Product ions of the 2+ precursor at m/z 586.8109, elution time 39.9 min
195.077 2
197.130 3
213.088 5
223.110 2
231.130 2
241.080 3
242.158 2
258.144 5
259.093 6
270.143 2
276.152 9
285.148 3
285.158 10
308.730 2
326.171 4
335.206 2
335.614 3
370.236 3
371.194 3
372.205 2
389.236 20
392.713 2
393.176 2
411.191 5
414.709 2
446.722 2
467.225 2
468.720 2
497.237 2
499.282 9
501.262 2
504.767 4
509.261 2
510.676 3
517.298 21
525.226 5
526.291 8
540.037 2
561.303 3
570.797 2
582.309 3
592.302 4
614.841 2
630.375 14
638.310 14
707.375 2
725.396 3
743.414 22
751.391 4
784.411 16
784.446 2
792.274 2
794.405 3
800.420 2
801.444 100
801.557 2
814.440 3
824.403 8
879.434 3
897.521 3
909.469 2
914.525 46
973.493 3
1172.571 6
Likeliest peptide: EEIGNIQLEK
P(correct): 0.99
Modified residues: none
Formula: C50H85N13O19
Intensity explained: 63%
Taxon: Bos taurus
Observed mass: 1171.607 Da
Fragment ions:
195.077 2 unknown
197.130 3 unknown
213.088 5 unknown
223.110 2 unknown
231.130 2 unknown
241.080 3 b2-18
242.158 2 unknown
258.144 5 y2-18
259.093 6 b2
270.143 2 unknown
276.152 9 y2
285.148 3 unknown
285.158 10 unknown
308.730 2 unknown
326.171 4 unknown
335.206 2 unknown
335.614 3 unknown
370.236 3 unknown
371.194 3 unknown
372.205 2 y3-17
389.236 20 y3
392.713 2 y7-17^2+
393.176 2 unknown
411.191 5 b4-18
414.709 2 unknown
446.722 2 unknown
467.225 2 unknown
468.720 2 unknown
497.237 2 unknown
499.282 9 y4-18
501.262 2 unknown
504.767 4 unknown
509.261 2 unknown
510.676 3 unknown
517.298 21 y4
525.226 5 b5-18
526.291 8 unknown
540.037 2 unknown
561.303 3 unknown
570.797 2 unknown
582.309 3 unknown
592.302 4 unknown
614.841 2 unknown
630.375 14 y5
638.310 14 b6-18
707.375 2 unknown
725.396 3 unknown
743.414 22 unknown
751.391 4 unknown
784.411 16 y7-17
784.446 2 unknown
792.274 2 unknown
794.405 3 unknown
800.420 2 unknown
801.444 100 y7
801.557 2 unknown
814.440 3 unknown
824.403 8 unknown
879.434 3 unknown
897.521 3 y8-17
909.469 2 unknown
914.525 46 y8
973.493 3 unknown
1172.571 6 unknown

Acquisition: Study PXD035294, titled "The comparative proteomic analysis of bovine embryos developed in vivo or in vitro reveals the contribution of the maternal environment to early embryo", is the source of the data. Sample origin: Bos taurus. The digestion used trypsin. Mass spectrometer used: timsTOF.